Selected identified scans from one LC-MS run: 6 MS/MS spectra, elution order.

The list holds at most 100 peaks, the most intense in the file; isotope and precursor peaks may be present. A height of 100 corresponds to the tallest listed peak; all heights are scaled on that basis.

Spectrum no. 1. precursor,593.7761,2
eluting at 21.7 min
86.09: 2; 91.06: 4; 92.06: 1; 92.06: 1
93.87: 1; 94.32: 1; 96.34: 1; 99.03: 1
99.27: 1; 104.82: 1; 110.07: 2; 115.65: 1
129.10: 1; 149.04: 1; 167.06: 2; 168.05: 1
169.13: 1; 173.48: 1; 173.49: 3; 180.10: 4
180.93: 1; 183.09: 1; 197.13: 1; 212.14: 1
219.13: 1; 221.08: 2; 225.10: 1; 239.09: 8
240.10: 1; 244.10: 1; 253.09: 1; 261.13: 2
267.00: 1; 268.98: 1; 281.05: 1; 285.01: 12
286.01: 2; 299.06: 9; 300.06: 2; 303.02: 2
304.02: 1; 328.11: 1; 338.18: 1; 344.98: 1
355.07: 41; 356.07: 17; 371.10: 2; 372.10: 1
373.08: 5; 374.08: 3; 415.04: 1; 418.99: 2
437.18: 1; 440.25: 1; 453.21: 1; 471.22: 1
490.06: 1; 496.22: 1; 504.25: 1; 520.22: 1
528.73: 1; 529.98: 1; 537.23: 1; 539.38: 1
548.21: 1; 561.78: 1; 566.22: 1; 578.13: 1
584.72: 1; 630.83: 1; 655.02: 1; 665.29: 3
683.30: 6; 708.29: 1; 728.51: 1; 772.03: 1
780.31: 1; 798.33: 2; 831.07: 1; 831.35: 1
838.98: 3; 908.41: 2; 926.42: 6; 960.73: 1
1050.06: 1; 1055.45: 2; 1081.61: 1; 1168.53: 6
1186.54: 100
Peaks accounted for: 219.13 y2, 471.22 y4, 683.30 y6, 798.33 y7, 926.42 y8, 537.23 y9++, 261.13 b2, 504.25 b4, 831.35 b7, 338.18 y3-H2O, 453.21 y4-H2O, 665.29 y6-H2O, 780.31 y7-H2O, 908.41 y8-H2O, 1055.45 y9-H2O, 197.13 b2-CH4SO, 440.25 b4-CH4SO, 561.78 p-CH4SO++, 1186.54 p, 86.09 immonium L/I, 110.07 immonium H
Possible identities:
1. IM(+15.99)KDPDDHTV, fairly high
Modified residues: oxidation on M2 | Theoretical neutral mass: 1185.5336 Da | Mass error: +3.4 ppm | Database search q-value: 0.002 | Protein: NADH-cytochrome b5 reductase 3 (CYB5R3, P00387) | Protein positions: 194-203 | Precursor neutral mass: 1185.538 Da | Order not fixed by the main ion series: P5-D6, T9-V10

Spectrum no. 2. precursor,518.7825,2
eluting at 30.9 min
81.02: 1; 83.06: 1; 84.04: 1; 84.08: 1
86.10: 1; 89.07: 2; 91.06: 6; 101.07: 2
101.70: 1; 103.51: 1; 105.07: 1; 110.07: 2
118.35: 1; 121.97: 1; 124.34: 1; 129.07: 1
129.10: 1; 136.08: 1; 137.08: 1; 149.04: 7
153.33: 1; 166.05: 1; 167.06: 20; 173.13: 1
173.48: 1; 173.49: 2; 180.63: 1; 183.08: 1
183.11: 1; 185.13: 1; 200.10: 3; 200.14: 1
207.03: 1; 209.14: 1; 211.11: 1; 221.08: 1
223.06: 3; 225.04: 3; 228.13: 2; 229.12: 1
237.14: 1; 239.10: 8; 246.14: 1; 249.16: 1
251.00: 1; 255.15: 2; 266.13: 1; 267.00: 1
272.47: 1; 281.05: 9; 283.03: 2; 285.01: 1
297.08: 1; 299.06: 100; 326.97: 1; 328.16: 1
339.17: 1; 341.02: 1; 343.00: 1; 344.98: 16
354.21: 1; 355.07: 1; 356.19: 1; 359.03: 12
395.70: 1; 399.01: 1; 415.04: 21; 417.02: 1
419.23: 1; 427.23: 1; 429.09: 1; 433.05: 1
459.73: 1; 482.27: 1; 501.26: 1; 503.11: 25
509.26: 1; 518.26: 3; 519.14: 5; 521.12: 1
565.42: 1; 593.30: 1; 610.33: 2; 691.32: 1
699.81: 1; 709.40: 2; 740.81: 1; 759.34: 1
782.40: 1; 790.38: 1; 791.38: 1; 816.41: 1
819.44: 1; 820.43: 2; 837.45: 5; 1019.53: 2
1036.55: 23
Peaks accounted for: 255.15 y2, 354.21 y3, 482.27 y4, 610.33 y5, 709.40 y6, 837.45 y7, 419.23 y7++, 200.10 b2, 328.16 b3, 427.23 b4, 237.14 y2-H2O, 593.30 y5-NH3, 820.43 y7-NH3, 183.08 b2-NH3, 1036.55 p, 84.04 immonium Q-NH3, 101.07 immonium Q, 110.07 immonium H
Possible identities:
1. AQQVQQVHV, fairly high
Modified residues: none | Theoretical neutral mass: 1035.5461 Da | Mass error: +4.1 ppm | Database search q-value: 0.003 | Protein: Nuclear respiratory factor 1 (NRF1, Q16656) | Protein positions: 21-29 | Precursor neutral mass: 1035.550 Da | Order not fixed by the main ion series: A1-Q2, H8-V9

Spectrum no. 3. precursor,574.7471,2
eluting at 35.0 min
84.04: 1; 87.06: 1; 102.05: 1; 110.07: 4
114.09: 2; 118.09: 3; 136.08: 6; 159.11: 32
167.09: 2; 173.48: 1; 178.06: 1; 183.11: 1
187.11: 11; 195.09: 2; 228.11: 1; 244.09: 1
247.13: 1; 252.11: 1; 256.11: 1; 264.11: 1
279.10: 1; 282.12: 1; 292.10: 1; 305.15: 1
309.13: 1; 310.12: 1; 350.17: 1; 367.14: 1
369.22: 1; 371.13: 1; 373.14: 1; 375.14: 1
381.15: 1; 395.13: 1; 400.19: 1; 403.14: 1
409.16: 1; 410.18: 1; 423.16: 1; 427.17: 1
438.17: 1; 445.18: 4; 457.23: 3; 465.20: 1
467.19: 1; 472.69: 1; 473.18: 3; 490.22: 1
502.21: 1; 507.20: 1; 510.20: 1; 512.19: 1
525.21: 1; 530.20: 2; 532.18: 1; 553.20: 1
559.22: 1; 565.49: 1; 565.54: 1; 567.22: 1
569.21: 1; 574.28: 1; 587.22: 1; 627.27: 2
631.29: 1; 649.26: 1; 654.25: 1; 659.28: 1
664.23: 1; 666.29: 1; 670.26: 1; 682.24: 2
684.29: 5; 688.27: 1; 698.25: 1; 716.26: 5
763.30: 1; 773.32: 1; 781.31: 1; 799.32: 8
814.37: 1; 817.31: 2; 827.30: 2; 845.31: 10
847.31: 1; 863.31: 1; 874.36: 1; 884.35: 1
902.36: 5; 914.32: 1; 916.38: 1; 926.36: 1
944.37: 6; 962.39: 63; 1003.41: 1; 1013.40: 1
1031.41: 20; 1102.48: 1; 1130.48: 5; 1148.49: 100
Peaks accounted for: 118.09 y1, 247.13 y2, 490.22 y5, 627.27 y6, 684.29 y7, 799.32 y8, 962.39 y9, 187.11 b2, 350.17 b3, 465.20 b4, 659.28 b6, 773.32 b8, 902.36 b9, 1031.41 b10, 666.29 y7-H2O, 781.31 y8-H2O, 944.37 y9-H2O, 472.69 y9-H2O++, 884.35 b9-H2O, 1013.40 b10-H2O, 507.20 b10-H2O++, 159.11 a2, 631.29 a6, 874.36 a9, 1003.41 a10, 1148.49 p, 167.09 int(GH-CO), 195.09 int(GH), 244.09 int(GGE), 252.11 int(GHG), 279.10 int(YD), 309.13 int(GHGG), 310.12 int(DGH), 367.14 int(DGHG), 373.14 int(GGEE), 381.15 int(HGGE), 473.18 int(YDGH), 84.04 immonium E-H2O, 102.05 immonium E, 110.07 immonium H, 136.08 immonium Y
Possible identities:
1. SVYDGHGGEEV, high
Modified residues: none | Theoretical neutral mass: 1147.4782 Da | Mass error: +1.3 ppm | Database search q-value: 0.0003 | Protein: Protein phosphatase 1G (PPM1G, O15355) | Protein positions: 57-67 | Precursor neutral mass: 1147.480 Da | Order not fixed by the main ion series: S1-V2

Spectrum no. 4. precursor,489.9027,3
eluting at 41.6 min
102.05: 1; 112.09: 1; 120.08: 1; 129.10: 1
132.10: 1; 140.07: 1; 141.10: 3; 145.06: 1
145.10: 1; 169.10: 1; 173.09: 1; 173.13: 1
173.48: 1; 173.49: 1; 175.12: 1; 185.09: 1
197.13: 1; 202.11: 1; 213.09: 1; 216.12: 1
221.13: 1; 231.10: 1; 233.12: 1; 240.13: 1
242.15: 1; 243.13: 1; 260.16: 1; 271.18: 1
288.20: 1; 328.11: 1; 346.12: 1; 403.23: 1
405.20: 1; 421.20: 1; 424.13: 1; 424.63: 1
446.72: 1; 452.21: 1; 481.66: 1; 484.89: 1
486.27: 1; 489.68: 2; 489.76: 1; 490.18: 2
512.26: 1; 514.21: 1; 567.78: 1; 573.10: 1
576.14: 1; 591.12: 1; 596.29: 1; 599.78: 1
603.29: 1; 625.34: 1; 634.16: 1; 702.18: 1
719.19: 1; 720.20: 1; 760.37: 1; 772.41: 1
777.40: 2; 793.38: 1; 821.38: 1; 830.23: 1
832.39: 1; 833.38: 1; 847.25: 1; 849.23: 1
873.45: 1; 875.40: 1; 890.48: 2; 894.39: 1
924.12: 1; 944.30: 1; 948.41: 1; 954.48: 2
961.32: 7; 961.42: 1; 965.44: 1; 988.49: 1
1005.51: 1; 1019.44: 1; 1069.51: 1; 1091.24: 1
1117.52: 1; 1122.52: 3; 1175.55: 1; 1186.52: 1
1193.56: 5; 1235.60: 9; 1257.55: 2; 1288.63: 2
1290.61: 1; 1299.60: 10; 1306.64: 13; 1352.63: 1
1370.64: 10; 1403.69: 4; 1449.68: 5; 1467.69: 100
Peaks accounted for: 132.10 y1, 288.20 y2, 403.23 y3, 954.48 y7, 1069.51 y8, 599.78 y9++, 1299.60 y10, 1370.64 y11, 169.10 b2, 514.21 b5, 271.18 y2-NH3, 486.27 y4-CH4SO, 890.48 y7-CH4SO, 1005.51 y8-CH4SO, 567.78 y9-CH4SO++, 1235.60 y10-CH4SO, 1306.64 y11-CH4SO, 1352.63 y11-H2O, 141.10 a2, 242.15 a3, 1467.69 p, 102.05 immonium E, 112.09 immonium R-NH3, 120.08 immonium F
Possible identities:
1. PATEDTFRM(+15.99)DRL, fairly high
Modified residues: oxidation on M9 | Theoretical neutral mass: 1466.6824 Da | Mass error: +2.6 ppm | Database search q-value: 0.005 | Protein: CREB-regulated transcription coactivator 1 (CRTC1, Q6UUV9) | Protein positions: 623-634 | Precursor neutral mass: 1466.686 Da | Order not fixed by the main ion series: T6-M9

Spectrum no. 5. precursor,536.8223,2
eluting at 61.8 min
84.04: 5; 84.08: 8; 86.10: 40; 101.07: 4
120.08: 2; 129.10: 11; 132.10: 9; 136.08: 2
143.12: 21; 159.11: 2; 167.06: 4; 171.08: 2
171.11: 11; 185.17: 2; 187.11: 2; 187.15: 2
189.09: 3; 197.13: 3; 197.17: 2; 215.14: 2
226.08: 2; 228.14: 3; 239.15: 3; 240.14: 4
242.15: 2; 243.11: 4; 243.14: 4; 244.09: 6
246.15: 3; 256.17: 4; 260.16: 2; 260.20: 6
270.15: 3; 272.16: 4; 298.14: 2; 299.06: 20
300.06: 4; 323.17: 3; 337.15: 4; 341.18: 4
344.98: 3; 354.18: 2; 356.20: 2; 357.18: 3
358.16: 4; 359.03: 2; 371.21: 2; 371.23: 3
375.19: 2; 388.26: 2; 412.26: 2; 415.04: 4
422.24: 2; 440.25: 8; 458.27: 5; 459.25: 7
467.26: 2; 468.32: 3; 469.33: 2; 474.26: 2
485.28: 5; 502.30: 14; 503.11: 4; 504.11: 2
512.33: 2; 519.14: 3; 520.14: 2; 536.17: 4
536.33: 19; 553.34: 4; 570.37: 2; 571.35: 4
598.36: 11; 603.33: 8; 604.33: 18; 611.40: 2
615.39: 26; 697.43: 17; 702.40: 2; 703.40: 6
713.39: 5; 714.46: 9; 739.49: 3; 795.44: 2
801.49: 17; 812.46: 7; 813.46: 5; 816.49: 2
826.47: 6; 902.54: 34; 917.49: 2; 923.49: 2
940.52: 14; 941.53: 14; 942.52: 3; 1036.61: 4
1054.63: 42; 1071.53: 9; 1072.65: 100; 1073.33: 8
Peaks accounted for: 132.10 y1, 260.20 y2, 388.26 y3, 502.30 y4, 615.39 y5, 714.46 y6, 801.49 y7, 902.54 y8, 171.11 b2, 272.16 b3, 458.27 b5, 571.35 b6, 371.23 y3-NH3, 485.28 y4-NH3, 598.36 y5-NH3, 697.43 y6-NH3, 341.18 b4-H2O, 440.25 b5-H2O, 553.34 b6-H2O, 795.44 b8-H2O, 143.12 a2, 1072.65 p, 356.20 int(INQ), 371.21 int(NQK), 84.04 immonium Q-NH3, 84.08 immonium K-NH3, 86.10 immonium L/I, 101.07 immonium Q
Possible identities:
1. GLTSVINQKL, high
Modified residues: none | Theoretical neutral mass: 1071.6288 Da | Mass error: +1.2 ppm | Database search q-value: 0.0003 | Protein: L-lactate dehydrogenase B chain (LDHB, P07195) | Protein positions: 300-309 | Precursor neutral mass: 1071.630 Da | Order not fixed by the main ion series: G1-L2

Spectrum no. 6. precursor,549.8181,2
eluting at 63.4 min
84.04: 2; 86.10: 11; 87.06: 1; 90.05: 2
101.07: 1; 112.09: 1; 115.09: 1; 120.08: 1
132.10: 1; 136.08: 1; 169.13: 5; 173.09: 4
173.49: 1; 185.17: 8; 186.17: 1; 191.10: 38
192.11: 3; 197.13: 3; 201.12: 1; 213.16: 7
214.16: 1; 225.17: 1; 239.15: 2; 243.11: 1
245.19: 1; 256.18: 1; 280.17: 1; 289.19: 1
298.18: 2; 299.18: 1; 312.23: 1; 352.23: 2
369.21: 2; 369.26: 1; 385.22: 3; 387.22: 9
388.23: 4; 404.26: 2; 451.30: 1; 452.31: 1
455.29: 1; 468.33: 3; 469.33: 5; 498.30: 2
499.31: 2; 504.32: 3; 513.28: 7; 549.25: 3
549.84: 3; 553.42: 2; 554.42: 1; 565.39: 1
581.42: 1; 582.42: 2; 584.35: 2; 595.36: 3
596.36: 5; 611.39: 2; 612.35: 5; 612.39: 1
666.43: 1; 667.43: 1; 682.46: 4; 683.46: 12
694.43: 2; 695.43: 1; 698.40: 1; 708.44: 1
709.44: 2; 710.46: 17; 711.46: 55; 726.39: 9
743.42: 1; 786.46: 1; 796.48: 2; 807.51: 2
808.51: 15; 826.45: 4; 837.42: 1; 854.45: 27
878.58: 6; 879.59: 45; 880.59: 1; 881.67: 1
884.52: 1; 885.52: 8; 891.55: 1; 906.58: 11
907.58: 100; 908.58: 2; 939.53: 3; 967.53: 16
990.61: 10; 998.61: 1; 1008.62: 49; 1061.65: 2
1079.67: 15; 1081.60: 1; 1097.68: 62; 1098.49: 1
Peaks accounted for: 132.10 y1, 245.19 y2, 385.22 b3, 513.28 b4, 612.35 b5, 726.39 b6, 854.45 b7, 967.53 b8, 837.42 b7-NH3, 584.35 a5, 698.40 a6, 826.45 a7, 84.04 immonium Q-NH3, 86.10 immonium L/I, 87.06 immonium N, 101.07 immonium Q, 112.09 immonium R-NH3
Possible identities:
1. RIDQVNQLL, fairly high
Modified residues: none | Theoretical neutral mass: 1097.6193 Da | Mass error: +2.1 ppm | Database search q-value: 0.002 | Protein: COP9 signalosome complex subunit 2 (COPS2, P61201) | Protein positions: 401-409 | Precursor neutral mass: 1097.622 Da | Order not fixed by the main ion series: R1-D3

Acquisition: Species: Homo sapiens. Experimental condition: run type: fraction series; strain: SK-N-MC expressing HLA-A*02:01; material: cells; health: Ewing sarcoma; treatment: untreated; extract: HLA class I peptides (bb7.2 immunoprecipitation); fraction: 1. Sample preparation did not include digestion with a protease. Instrument for these spectra: Orbitrap Fusion.